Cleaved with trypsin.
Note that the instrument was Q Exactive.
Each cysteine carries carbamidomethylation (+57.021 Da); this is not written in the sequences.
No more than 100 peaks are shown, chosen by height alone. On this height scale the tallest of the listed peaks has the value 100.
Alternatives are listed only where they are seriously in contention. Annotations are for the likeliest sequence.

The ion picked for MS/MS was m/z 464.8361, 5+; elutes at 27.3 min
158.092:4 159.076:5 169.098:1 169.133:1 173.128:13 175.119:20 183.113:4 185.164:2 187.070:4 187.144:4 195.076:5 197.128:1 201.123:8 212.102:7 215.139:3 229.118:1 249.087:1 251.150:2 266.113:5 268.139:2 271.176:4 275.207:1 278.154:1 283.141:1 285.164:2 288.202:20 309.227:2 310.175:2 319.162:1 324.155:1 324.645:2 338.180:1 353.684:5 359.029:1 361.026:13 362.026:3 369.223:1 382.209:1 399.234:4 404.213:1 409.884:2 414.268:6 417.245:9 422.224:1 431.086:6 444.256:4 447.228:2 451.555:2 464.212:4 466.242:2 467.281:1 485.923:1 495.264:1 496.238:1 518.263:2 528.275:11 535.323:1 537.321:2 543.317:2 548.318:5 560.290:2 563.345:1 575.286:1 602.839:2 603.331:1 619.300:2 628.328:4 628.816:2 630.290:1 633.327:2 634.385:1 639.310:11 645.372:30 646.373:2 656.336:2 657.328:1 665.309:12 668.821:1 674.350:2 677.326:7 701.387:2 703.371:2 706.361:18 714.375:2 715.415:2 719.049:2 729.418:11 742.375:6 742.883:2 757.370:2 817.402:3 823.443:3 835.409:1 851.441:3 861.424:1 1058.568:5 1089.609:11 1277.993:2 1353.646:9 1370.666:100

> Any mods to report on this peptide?
None.

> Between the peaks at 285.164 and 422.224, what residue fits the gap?
The gap is 137.060, which matches histidine (H), residue mass 137.059.

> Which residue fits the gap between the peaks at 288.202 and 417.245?
They sit 129.043 apart, and that matches glutamate (E) (residue mass 129.043).

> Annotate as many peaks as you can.
175.119 (y(1)+ +R) | 288.202 (y(2)+ +I) | 417.245 (y(3)+ +E) | 674.350 (y(5)+ +EQ) | 285.164 (b(2)+ +QR) | 422.224 (b(3)+ +H) | 665.309 (b(5)+ +NE) | 628.328 (b(10)++) | 1370.666 (b(11)+ +D) | 742.375 (b(12)++ +L) | 158.092 (y(1)-NH3+) | 271.176 (y(2)-NH3+) | 399.234 (y(3)-H2O+) | 528.275 (y(4)-NH3+) | 656.336 (y(5)-H2O+) | 268.139 (b(2)-NH3+) | 404.213 (b(3)-H2O+) | 518.263 (b(4)-H2O+) | 324.155 (b(5)-H2O++) | 324.645 (b(5)-NH3++) | 1353.646 (b(11)-NH3+) | 677.326 (b(11)-NH3++) | 201.123 (internal-DL-CO) | 229.118 (internal-DL) | 251.150 (internal-LH) | 706.361 (internal-PSRLHD) | 742.883 (b(12)++ isotope)

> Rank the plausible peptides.
QRHNEPSRLHDLYEQEIR - secure

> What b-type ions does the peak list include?
b2, b3, b5, b10, b11 and b12.

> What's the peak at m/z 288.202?
m/z 288.202 is labelled y(2)+, which refers to the last 2 residues (IR), charge 1+.